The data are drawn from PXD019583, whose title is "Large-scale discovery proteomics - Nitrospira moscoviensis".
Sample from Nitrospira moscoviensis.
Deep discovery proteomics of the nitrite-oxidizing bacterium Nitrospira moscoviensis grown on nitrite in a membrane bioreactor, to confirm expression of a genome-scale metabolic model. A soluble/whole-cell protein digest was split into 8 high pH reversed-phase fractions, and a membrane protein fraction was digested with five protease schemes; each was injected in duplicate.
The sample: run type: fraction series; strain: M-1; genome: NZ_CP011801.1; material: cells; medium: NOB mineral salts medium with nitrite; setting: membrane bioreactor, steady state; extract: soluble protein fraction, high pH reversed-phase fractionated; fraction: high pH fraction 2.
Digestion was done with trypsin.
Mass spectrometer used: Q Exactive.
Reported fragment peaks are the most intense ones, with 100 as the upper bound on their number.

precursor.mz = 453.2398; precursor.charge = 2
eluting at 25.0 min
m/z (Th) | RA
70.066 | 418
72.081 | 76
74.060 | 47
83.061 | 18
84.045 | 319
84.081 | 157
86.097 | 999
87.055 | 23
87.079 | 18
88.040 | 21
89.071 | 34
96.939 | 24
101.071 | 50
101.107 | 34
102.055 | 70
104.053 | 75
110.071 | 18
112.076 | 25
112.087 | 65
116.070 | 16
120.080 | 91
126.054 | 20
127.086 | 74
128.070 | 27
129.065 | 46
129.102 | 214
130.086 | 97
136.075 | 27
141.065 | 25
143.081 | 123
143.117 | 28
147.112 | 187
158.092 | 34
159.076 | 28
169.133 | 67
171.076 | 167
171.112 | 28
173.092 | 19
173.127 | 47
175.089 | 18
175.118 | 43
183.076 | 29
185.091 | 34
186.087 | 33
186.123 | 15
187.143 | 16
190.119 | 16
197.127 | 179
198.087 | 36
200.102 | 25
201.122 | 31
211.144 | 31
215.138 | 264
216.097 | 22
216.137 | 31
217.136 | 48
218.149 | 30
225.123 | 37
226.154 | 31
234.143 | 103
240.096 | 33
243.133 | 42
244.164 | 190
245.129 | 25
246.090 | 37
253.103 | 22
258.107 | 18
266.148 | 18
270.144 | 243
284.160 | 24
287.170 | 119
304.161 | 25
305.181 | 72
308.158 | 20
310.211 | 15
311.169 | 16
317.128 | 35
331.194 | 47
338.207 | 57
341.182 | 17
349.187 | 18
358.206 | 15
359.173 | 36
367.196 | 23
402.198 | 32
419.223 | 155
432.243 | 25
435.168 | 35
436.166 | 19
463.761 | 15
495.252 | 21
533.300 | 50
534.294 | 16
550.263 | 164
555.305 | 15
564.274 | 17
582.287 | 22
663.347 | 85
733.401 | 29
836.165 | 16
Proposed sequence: ELLMNASK (almost certain)
Modifications: none
Elemental formula: C38H68N10O13S
Precursor error: -4.1 ppm
From protein: Putative Histidine kinase family (NITMOv2_2701, A0A0K2GER9)
Position in protein: 410-417
Organism: Nitrospira moscoviensis
Residues the ladder does not order: E1-L2
Assigned peaks: imm E-H2O = 84.045; imm K-NH3 = 84.081; imm L/I = 86.097; imm N = 87.055; imm K = 101.107; a1 = 102.055; imm M = 104.053; y1-H2O = 129.102; y1-NH3 = 130.086; y1 = 147.112; a2 = 215.138; b2-H2O = 225.123; y2 = 234.143; b2 = 243.133; y3-H2O = 287.170; y3 = 305.181; int(MNA) = 317.128; b3-H2O = 338.207; int(LMN) = 359.173; y4-NH3 = 402.198; y4 = 419.223; y5 = 550.263; y6 = 663.347